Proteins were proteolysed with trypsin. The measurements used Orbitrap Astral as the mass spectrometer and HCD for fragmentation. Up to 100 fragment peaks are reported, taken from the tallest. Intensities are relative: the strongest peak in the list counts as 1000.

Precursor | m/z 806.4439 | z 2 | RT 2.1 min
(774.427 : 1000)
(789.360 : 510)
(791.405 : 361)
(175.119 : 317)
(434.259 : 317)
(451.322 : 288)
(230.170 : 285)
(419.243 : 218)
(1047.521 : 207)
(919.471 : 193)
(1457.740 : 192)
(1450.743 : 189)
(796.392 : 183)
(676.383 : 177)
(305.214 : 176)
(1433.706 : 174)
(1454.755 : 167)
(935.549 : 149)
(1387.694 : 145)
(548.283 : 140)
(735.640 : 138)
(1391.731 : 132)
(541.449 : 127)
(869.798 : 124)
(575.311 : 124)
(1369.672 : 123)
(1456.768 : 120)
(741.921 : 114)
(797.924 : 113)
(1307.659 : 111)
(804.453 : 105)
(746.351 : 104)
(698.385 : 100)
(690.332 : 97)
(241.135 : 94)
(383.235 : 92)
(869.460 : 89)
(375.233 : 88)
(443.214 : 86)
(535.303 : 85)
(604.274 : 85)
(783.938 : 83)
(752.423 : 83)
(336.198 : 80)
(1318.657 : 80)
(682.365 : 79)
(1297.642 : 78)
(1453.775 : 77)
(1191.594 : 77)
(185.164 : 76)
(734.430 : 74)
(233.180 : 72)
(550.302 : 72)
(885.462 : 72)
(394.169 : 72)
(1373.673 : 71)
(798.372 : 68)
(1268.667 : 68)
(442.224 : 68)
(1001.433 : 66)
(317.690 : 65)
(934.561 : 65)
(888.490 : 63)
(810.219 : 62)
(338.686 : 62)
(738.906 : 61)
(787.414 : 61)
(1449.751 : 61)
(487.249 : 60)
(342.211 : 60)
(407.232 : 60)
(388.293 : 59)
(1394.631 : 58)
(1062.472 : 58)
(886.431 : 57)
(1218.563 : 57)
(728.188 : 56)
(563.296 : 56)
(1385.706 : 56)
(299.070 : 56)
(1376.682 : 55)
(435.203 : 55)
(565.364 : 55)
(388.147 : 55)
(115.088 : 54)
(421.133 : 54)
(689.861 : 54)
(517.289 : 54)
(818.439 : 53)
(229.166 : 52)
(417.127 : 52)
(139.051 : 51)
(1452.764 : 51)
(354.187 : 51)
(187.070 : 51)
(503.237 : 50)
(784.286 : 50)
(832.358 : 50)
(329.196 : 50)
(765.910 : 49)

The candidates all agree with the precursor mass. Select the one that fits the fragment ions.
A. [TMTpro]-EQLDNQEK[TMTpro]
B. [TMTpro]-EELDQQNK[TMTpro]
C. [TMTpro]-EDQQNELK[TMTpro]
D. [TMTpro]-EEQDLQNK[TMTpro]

Candidate B: [TMTpro]-EELDQQNK[TMTpro].

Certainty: 99%
Fragment annotation: b4 791.405, b1 434.259, y1 451.322, b6 1047.521, b5 919.471, b3 676.383, tag ion 305.214, precursor-NH3++ 797.924, y4-NH3 804.453, a2 535.303, b2 563.296, y2 565.364